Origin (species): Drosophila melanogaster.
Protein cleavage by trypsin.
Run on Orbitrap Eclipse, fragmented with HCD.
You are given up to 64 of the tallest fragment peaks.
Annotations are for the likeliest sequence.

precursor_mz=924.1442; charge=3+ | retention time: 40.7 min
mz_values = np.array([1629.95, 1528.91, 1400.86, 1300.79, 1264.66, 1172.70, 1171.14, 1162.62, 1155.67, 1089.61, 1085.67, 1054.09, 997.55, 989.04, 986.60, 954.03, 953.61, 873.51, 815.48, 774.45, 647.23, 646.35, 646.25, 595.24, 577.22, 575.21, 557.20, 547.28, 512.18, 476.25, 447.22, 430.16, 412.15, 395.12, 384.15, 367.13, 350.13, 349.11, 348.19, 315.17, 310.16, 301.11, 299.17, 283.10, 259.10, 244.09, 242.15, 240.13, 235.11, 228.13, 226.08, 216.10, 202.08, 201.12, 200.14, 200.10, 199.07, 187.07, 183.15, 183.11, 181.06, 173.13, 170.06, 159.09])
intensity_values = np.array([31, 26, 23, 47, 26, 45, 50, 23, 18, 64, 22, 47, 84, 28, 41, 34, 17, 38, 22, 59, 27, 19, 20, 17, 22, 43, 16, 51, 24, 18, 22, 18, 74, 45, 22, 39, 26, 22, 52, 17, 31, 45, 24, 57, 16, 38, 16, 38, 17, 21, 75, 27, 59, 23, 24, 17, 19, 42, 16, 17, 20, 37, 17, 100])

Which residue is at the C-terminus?
Serine, i.e. S.

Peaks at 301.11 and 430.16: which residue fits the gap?
Delta = 129.05; match: glutamate (E) (residue mass 129.04).

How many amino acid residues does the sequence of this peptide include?
25 residues.

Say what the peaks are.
[(173.13, "internal-LS-CO"), (183.11, "internal-LS-H2O"), (187.07, "internal-GE"), (200.10, "internal-AQ"), (201.12, "internal-LS"), (202.08, "y2-H2O"), (216.10, "a2"), (226.08, "b2-H2O"), (235.11, "internal-YA"), (244.09, "b2"), (283.10, "b3-H2O"), (299.17, "internal-VAQ"), (301.11, "b3"), (315.17, "y6-NH3 2+"), (348.19, "y3"), (350.13, "internal-GEY"), (412.15, "b4-H2O"), (430.16, "b4"), (476.25, "y4"), (547.28, "y5"), (575.21, "b5-H2O"), (646.25, "b6-H2O"), (646.35, "y6"), (647.23, "b6-NH3"), (774.45, "y7"), (815.48, "y15 2+"), (873.51, "y8"), (954.03, "y17 2+"), (986.60, "y9"), (989.04, "y18-NH3 2+"), (997.55, "y18 2+"), (1054.09, "y19 2+"), (1085.67, "y10"), (1089.61, "y20 2+"), (1155.67, "y11-NH3"), (1162.62, "y21-NH3 2+"), (1171.14, "y21 2+"), (1172.70, "y11"), (1300.79, "y12"), (1528.91, "y14"), (1629.95, "y15")]

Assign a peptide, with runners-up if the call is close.
ENGEYALSNYTEVKSVIVKVAQKNS (99%)

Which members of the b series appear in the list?
b2, b3 and b4.

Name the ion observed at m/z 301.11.
m/z 301.11 represents b3, namely the first 3 residues (ENG), charge 1+.

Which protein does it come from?
aldehyde dehydrogenase (NAD(+)) (Q4QPQ0), residues 539 to 563; it is shared, with other genes numbering 1.